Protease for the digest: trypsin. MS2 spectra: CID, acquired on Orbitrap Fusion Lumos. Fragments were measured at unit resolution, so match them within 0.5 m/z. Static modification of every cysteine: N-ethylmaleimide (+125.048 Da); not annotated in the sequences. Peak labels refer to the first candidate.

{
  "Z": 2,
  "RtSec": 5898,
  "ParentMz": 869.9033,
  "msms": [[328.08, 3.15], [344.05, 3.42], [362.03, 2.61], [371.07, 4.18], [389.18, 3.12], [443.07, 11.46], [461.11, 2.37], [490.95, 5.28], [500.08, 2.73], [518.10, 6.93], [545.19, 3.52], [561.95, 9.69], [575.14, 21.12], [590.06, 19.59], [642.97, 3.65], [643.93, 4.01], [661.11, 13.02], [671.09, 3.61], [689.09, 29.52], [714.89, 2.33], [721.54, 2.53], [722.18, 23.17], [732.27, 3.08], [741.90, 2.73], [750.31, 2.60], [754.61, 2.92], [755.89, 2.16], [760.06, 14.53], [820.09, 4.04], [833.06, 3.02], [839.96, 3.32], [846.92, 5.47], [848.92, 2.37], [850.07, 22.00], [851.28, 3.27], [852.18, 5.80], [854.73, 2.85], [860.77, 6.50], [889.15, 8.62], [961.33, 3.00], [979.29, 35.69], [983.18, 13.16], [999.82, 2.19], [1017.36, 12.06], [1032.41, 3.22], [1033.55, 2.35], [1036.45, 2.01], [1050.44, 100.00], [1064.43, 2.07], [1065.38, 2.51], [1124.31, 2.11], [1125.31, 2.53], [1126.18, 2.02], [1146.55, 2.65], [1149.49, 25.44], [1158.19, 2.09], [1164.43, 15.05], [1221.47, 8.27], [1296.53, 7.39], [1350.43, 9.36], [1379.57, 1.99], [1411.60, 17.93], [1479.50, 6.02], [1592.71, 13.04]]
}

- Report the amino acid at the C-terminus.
  K (lysine).

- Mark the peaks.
  389.18,y3
518.10,y4
575.14,y5
722.18,y6
850.07,y7
979.29,y8
1050.44,y9
1149.49,y10
1296.53,y11
1411.60,y12
328.08,b2
443.07,b3
590.06,b4
689.09,b5
760.06,b6
889.15,b7
1017.36,b8
1164.43,b9
1221.47,b10
1350.43,b11
1479.50,b12
1592.71,b13
371.07,y3-H2O
500.08,y4-H2O
961.33,y8-H2O
1032.41,y9-H2O
671.09,b5-H2O
1146.55,b9-H2O
561.95,a4
661.11,a5
732.27,a6
860.77,p-H2O++
1033.55,y9-H2O M+1

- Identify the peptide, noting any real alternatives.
  VCDFVAEQFGEELK (almost certain, 99%)

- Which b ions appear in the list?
  b2, b3, b4, b5, b6, b7, b8, b9, b10, b11, b12 and b13.

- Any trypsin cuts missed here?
  No site was missed.